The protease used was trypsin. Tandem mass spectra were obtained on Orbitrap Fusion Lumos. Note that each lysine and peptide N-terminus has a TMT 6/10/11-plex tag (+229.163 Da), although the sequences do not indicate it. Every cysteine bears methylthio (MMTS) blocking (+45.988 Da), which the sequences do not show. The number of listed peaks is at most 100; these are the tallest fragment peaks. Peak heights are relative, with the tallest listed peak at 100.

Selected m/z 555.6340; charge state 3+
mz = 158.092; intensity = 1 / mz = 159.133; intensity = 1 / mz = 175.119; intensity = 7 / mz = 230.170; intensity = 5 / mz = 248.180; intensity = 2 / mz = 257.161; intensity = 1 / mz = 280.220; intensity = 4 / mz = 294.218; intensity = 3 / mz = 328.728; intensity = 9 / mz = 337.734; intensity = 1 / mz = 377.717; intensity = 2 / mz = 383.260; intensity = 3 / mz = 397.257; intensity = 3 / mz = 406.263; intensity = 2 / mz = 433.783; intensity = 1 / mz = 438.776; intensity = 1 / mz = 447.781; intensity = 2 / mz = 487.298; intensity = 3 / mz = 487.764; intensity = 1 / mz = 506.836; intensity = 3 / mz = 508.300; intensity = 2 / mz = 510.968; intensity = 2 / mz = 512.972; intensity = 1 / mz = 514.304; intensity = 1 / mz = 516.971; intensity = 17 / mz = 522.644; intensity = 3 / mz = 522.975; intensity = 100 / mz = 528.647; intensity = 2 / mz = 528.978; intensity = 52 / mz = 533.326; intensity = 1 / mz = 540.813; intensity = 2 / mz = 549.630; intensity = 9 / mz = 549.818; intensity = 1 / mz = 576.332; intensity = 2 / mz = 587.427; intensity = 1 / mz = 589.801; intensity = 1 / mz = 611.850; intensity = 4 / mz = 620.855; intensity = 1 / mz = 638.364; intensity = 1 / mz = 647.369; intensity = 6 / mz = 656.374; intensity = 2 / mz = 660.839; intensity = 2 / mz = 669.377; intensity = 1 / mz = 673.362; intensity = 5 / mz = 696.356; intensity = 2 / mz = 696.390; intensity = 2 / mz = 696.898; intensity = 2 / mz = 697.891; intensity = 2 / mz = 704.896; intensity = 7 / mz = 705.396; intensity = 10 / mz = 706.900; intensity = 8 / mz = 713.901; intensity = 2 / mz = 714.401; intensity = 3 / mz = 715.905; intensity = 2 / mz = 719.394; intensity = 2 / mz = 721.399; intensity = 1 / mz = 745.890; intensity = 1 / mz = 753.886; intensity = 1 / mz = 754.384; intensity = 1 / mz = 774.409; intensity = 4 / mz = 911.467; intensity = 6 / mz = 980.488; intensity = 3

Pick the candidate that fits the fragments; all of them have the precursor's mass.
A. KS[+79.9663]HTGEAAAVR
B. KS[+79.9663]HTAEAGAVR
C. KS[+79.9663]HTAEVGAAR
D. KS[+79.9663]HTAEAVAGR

A. b and y ions matched to peaks: 12 for A, 10 for B, 8 for C and 8 for D.

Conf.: near certain, 99%
Fragment annotation: 522.975 [prec-H3PO4^3]; 328.728 [b2-H3PO4^2]; 549.630 [prec-H2O^3]; 175.119 [y1]; 911.467 [y9]; 647.369 [b9-H3PO4^2]; 673.362 [y7]; 230.170 [whole tag]; 774.409 [y8]; 611.850 [b8-H3PO4^2]; 397.257 [b3-H3PO4^2]; 294.218 [b1^2]; 980.488 [y10-H3PO4]; 487.298 [y5]; 660.839 [b8^2]; 576.332 [b7-H3PO4^2]; 377.717 [b2^2]; 540.813 [b6-H3PO4^2]; 696.356 [b9^2]; 696.898 [b10-H3PO4^2]; 447.781 [b4-H3PO4^2]; 487.764 [b4-H2O^2]; 589.801 [b6^2]; 158.092 [y1-NH3]; 587.427 [b1]; 745.890 [b10^2]; 257.161 [y2-NH3]